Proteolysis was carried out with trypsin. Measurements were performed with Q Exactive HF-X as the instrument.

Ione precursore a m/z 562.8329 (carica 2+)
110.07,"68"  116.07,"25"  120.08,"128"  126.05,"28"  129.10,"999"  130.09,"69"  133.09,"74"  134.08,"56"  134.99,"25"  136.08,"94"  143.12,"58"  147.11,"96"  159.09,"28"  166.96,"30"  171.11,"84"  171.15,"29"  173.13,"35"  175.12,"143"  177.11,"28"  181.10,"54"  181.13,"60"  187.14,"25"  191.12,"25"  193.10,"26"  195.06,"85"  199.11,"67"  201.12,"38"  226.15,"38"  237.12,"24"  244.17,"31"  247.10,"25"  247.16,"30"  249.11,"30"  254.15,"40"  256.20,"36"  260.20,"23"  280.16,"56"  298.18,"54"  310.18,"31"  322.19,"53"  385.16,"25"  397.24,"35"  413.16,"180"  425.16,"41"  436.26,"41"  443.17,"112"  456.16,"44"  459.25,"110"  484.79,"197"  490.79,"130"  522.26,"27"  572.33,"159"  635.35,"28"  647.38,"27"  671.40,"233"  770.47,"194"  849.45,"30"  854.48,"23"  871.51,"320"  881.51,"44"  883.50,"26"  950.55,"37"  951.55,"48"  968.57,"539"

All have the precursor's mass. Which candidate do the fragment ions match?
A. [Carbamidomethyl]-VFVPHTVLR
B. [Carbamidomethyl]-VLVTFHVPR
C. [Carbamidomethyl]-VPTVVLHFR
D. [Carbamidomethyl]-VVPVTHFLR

The answer is [Carbamidomethyl]-VPTVVLHFR, option C.

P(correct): 0.85
Peak assignments:
110.07  Imm-H
120.08  Imm-F
129.10  a(1)
171.11  internal PT-CO
173.13  internal TV-CO
175.12  y(1)
199.11  internal PT
201.12  internal TV
226.15  a(2)
254.15  b(2)
280.16  internal PTV-H2O
298.18  internal PTV
322.19  y(2)
397.24  internal PTVV
436.26  y(7)++
459.25  y(3)
484.79  y(8)++
572.33  y(4)
647.38  internal PTVVLH
671.40  y(5)
770.47  y(6)
871.51  y(7)
950.55  b(8)
951.55  y(8)-NH3
968.57  y(8)